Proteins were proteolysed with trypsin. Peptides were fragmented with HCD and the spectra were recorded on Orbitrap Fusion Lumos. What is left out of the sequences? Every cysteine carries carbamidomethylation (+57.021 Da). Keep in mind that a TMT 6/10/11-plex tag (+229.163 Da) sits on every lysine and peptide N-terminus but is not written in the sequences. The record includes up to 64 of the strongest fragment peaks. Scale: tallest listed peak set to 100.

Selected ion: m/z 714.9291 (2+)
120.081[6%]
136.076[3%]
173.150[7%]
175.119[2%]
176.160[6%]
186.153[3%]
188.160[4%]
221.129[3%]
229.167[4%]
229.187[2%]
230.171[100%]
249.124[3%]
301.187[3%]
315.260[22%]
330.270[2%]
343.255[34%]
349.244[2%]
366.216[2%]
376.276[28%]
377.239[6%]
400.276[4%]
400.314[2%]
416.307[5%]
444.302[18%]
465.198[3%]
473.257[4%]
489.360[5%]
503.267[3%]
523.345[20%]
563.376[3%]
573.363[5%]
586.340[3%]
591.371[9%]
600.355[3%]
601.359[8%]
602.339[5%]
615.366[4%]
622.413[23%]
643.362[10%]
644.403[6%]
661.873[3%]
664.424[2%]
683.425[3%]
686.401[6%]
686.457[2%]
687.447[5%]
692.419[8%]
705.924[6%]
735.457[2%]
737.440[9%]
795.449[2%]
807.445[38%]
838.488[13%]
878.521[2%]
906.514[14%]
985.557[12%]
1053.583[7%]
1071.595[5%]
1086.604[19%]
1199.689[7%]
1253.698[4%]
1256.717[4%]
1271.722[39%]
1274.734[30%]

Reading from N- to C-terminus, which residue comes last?
K, that is, lysine.

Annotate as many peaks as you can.
230.171 is whole tag; 807.445 is b5; 343.255 is b1; 376.276 is y1; 622.413 is y3; 315.260 is a1; 523.345 is y2; 1086.604 is y7; 444.302 is b2; 906.514 is b6; 838.488 is y5; 985.557 is y6; 737.440 is y4; 591.371 is b3; 692.419 is b4; 1053.583 is b7; 705.924 is parent-H2O^2; 120.081 is immonium F; 573.363 is b3-H2O; 416.307 is a2; 563.376 is a3; 249.124 is int(TF); 465.198 is int(TFTD); 221.129 is int(TF-CO); 878.521 is a6; 664.424 is a4

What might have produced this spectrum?
- LTFTDVFK (secure)

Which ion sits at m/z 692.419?
m/z 692.419 is due to b4, that is, the first 4 residues (LTFT), charge 1+.